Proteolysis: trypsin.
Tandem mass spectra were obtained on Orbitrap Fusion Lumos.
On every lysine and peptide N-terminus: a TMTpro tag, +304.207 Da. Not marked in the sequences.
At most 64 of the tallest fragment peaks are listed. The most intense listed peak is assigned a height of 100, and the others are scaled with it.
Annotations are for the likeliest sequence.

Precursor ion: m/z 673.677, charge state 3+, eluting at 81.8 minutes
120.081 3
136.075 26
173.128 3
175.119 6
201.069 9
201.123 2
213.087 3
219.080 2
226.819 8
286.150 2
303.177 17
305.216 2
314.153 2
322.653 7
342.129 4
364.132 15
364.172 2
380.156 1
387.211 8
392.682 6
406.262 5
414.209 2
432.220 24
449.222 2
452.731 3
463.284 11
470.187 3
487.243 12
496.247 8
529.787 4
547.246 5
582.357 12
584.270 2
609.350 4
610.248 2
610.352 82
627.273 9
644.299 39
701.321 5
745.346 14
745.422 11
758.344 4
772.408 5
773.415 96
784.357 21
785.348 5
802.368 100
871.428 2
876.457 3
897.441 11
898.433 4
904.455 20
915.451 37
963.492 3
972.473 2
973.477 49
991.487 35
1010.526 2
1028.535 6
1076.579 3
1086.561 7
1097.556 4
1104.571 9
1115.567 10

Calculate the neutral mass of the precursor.
2018.009 Da, from (m/z − 1.00728) × 3.

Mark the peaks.
| m/z | ion |
|---|---|
| 175.12 | y1 +R |
| 303.18 | y2 +Q |
| 432.22 | y3 +E |
| 547.25 | y4 +D |
| 644.30 | y5 +P |
| 322.65 | y5++ |
| 745.35 | y6 +T |
| 802.37 | y7 +G |
| 915.45 | y8 +I |
| 1028.54 | y9 +L |
| 1115.57 | y10 +S |
| 406.26 | b1 +T |
| 463.28 | b2 +G |
| 610.35 | b3 +F |
| 773.42 | b4 +Y |
| 904.46 | b5 +M |
| 991.49 | b6 +S |
| 1104.57 | b7 +L |
| 286.15 | y2-NH3 |
| 414.21 | y3-H2O |
| 627.27 | y5-NH3 |
| 364.17 | y6-H2O++ |
| 784.36 | y7-H2O |
| 785.35 | y7-NH3 |
| 392.68 | y7-H2O++ |
| 897.44 | y8-H2O |
| 898.43 | y8-NH3 |
| 449.22 | y8-H2O++ |
| 1010.53 | y9-H2O |
| 1097.56 | y10-H2O |
| 973.48 | b6-H2O |
| 1086.56 | b7-H2O |
| 582.36 | a3 |
| 745.42 | a4 |
| 876.46 | a5 |
| 963.49 | a6 |
| 1076.58 | a7 |
| 173.13 | int SL-CO |
| 201.07 | int MS-H2O |
| 201.12 | int SL |
| 213.09 | int PD |
| 219.08 | int MS |
| 342.13 | int PDE |
| 470.19 | int PDEQ |
| 120.08 | imm F |
| 136.08 | imm Y |
| 305.22 | tag ion |

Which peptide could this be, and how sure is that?
TGFYMSLIGTPDEQR
Estimated probability: 99%

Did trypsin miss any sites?
None were missed.

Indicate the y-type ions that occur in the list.
y1, y2, y3, y4, y5, y6, y7, y8, y9 and y10.

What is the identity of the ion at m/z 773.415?
That's b4 at m/z 773.415, in other words the first 4 residues (TGFY), charge 1+.

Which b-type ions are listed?
b1, b2, b3, b4, b5, b6 and b7.